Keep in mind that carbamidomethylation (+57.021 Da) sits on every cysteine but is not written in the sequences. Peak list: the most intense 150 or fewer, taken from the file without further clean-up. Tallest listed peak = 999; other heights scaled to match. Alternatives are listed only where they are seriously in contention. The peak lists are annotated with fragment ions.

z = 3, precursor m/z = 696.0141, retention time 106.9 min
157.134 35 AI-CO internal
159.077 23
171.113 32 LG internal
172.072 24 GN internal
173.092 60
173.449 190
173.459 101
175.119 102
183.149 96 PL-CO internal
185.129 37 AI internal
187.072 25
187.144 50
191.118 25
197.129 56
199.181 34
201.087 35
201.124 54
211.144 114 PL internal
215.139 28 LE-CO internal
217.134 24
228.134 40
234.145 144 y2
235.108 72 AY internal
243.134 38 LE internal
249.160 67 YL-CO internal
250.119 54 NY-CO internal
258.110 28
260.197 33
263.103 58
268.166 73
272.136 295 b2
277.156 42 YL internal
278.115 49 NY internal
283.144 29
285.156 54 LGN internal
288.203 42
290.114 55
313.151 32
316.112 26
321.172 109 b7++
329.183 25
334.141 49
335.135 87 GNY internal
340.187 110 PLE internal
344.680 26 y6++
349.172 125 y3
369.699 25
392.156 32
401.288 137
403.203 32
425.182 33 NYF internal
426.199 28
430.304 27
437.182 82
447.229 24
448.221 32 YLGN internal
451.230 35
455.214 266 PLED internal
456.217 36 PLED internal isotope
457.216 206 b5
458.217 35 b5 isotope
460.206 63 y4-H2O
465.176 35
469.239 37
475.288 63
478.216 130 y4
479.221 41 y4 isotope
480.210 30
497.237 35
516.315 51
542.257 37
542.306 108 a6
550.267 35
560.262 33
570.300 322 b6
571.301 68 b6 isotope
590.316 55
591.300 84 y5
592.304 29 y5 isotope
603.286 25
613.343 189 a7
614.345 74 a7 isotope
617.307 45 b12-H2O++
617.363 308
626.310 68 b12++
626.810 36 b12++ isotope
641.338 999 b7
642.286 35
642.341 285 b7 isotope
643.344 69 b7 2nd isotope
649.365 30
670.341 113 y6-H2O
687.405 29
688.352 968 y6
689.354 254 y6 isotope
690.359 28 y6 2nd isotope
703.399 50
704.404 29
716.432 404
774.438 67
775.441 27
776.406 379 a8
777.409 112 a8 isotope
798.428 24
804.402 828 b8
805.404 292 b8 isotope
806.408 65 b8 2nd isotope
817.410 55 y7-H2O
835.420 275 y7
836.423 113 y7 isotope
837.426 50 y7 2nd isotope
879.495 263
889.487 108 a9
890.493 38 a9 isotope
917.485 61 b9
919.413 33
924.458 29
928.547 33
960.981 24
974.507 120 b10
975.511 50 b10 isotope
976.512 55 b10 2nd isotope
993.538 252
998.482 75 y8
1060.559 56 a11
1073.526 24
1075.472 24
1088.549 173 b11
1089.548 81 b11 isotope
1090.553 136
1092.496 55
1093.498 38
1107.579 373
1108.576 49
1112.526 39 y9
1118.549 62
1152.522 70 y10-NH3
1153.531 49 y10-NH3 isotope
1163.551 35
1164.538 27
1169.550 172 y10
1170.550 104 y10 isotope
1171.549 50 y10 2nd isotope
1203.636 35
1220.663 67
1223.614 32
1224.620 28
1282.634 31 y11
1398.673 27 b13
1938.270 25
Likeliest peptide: RDGGAIAYLGNYFPLEDSK (0.99)
Mods: none; Elemental formula: C94H140N24O30; Calculated mass: 2085.0167 Da; Explained intensity: 67%; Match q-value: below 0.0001; Protein's organism: Fusobacterium nucleatum; Observed mass: 2085.020 Da

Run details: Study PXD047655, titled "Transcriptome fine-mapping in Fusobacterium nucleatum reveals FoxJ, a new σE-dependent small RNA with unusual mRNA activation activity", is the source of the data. The sample derives from Fusobacterium nucleatum subsp. nucleatum ATCC 23726. Experimental condition: strain: ATCC 23726; material: cells; genome: NZ_CP028109.1. Digestion protease: trypsin. Which instrument and fragmentation? Orbitrap Fusion and HCD.